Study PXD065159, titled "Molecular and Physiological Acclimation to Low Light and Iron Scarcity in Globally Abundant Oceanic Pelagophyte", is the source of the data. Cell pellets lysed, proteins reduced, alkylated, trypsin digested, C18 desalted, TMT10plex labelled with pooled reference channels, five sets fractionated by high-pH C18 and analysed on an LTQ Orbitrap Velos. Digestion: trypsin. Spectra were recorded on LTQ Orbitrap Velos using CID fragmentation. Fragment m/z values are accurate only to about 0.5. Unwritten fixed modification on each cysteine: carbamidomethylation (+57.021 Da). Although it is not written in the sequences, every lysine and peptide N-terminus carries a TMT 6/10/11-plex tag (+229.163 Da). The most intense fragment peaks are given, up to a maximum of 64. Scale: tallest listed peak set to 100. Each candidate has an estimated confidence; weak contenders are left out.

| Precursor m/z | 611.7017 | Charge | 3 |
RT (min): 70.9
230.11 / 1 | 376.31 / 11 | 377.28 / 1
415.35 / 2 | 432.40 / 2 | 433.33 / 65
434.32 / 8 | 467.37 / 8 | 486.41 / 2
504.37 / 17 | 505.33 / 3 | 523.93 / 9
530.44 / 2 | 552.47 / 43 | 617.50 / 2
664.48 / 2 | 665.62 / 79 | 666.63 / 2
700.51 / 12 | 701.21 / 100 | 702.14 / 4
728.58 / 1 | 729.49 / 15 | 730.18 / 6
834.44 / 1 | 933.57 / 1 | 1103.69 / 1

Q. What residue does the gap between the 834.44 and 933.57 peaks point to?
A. For a gap of 99.13, the match is valine (V), with residue mass 99.07.

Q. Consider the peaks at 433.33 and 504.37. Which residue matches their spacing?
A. Observed difference: 71.04. Matching residue: alanine (A). Residue mass: 71.04.

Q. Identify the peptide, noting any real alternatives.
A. {"ATSDVMVLGLLAGK": 0.99}

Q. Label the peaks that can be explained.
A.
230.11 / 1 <n/a> | 376.31 / 11 <y1> | 377.28 / 1 <y1 13C>
415.35 / 2 <y2-H2O> | 432.40 / 2 <n/a> | 433.33 / 65 <y2>
434.32 / 8 <y2 13C> | 467.37 / 8 <b7²⁺> | 486.41 / 2 <n/a>
504.37 / 17 <y3> | 505.33 / 3 <y3 13C> | 523.93 / 9 <b8²⁺>
530.44 / 2 <n/a> | 552.47 / 43 <b9²⁺> | 617.50 / 2 <y4>
664.48 / 2 <n/a> | 665.62 / 79 <b11²⁺> | 666.63 / 2 <n/a>
700.51 / 12 <n/a> | 701.21 / 100 <b12²⁺> | 702.14 / 4 <n/a>
728.58 / 1 <n/a> | 729.49 / 15 <b13²⁺> | 730.18 / 6 <n/a>
834.44 / 1 <b6> | 933.57 / 1 <b7> | 1103.69 / 1 <b9>

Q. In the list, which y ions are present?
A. y1, y2, y3 and y4.

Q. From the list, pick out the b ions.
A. b6, b7, b8, b9, b11, b12 and b13.